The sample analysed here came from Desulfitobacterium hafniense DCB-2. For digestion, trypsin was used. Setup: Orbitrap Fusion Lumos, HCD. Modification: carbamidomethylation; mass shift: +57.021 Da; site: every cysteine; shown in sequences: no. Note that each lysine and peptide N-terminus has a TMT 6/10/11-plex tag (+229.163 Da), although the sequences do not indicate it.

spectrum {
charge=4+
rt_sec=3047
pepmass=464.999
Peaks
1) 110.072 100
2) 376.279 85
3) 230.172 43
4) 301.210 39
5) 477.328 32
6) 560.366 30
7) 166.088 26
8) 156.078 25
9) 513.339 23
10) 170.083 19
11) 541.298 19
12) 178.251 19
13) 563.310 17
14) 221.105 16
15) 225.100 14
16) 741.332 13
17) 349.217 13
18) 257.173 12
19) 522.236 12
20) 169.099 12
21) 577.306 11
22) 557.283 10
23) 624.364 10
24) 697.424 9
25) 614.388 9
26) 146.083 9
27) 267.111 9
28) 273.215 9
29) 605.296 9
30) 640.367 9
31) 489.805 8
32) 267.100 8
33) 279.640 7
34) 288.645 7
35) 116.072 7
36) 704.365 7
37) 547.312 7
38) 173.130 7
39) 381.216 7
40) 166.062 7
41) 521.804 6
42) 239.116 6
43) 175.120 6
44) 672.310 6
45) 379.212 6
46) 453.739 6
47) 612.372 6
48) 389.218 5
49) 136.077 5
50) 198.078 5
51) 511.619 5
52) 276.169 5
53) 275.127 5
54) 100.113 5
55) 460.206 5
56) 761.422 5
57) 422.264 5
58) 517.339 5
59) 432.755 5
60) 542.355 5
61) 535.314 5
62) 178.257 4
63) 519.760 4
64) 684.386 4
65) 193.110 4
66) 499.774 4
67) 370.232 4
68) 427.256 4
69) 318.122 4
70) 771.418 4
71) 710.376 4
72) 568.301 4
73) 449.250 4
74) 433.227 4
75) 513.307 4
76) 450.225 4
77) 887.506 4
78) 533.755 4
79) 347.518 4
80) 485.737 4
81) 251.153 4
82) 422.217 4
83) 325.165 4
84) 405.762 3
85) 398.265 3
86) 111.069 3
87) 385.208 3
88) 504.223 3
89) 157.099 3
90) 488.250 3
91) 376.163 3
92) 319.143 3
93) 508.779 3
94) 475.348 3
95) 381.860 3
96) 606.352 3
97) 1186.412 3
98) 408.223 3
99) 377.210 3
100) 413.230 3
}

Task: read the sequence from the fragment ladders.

Precursor (4+) at m/z 464.999: neutral mass 1855.967 Da.

Take water plus a proton (19.018) as the start and read the y series from the C-terminus:
y1 376.279: +357.261 = K(+229.16)
y2 513.339: +137.060 = H
y3 614.388: +101.049 = T
y5 887.506: +273.118 = a mass that would fit C(+57.02) + L/I, or S + W
MH+ - last y ion: 969.47 = a gap, not read here

b series, read from the N-terminus, beginning at a proton (1.007):
b1 377.210: +376.203 = M(+15.99) with the terminal +229.16
b3 605.296: +228.086 = a mass that would fit M + P, or N + N
b4 704.365: +99.069 = V

Between the cleavages of b 704.365 and y 887.506, by the precursor mass: 266.11 = a mass that would fit E + H

Sequence with mass gaps: M(ox)<228.086>V<266.11><273.118>THK.

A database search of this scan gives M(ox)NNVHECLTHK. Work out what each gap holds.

Gap 228.086 -> NN (228.086)
Gap 266.11 -> HE (266.102)
Gap 273.118 -> C(cam)L (273.115)
The whole peptide comes to 1855.944 Da, against 1855.967 measured.

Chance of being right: 99%
Interpreted peaks: 110.07 [immonium H], 230.17 [whole tag], 257.17 [y2++], 349.22 [a1+], 376.28 [y1+], 377.21 [b1+], 385.21 [y7+++], 427.26 [b2-CH4SO+], 485.74 [b6++], 499.77 [y6-H2O++], 508.78 [y6++], 513.34 [y2+], 541.30 [b3-CH4SO+], 568.30 [y7-H2O++], 577.31 [y7++], 605.30 [b3+], 614.39 [y3+], 640.37 [b4-CH4SO+], 704.37 [b4+], 887.51 [y5+]